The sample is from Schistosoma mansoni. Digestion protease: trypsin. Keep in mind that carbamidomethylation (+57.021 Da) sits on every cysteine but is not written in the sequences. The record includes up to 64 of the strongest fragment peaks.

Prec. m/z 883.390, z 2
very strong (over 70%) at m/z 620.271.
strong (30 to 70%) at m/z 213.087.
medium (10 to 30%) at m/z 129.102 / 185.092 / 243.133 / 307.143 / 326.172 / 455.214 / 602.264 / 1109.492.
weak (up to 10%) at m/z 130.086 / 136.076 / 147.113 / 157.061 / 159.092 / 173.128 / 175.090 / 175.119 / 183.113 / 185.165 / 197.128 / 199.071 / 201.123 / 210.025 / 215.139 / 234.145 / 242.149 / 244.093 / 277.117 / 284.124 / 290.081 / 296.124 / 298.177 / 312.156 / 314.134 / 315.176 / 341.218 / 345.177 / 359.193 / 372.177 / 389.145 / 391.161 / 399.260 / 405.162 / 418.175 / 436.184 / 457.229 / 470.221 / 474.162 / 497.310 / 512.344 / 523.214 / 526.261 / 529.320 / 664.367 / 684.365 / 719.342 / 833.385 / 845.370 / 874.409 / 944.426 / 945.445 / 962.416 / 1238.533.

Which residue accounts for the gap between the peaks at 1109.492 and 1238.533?
The difference is 129.041, which corresponds to glutamate (E), residue mass 129.043.

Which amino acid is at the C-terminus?
Residue: lysine (K).

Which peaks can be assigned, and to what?
147.113 y1, 307.143 y2, 436.184 y3, 523.214 y4, 620.271 y5, 719.342 y6, 833.385 y7, 962.416 y8, 1109.492 y9, 1238.533 y10, 129.102 y1-H2O, 130.086 y1-NH3, 418.175 y3-H2O, 602.264 y5-H2O, 944.426 y8-H2O, 175.090 a2, 185.092 int(PS), 197.128 int(VP), 213.087 int(PD), 215.139 int(IE-CO), 243.133 int(IE), 244.093 int(EN), 277.117 int(EF), 284.124 int(APD), 290.081 int(EC), 296.124 int(PSE-H2O), 314.134 int(PSE), 326.172 int(PDI), 391.161 int(FEN), 455.214 int(PDIE), 474.162 int(PSEC)

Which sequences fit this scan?
- MAPDIEFENVPSECK (very strong)

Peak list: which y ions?
y1, y2, y3, y4, y5, y6, y7, y8, y9 and y10.

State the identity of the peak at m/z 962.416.
At m/z 962.416 the ion is y8, which denotes the last 8 residues (ENVPSECK), charge 1+.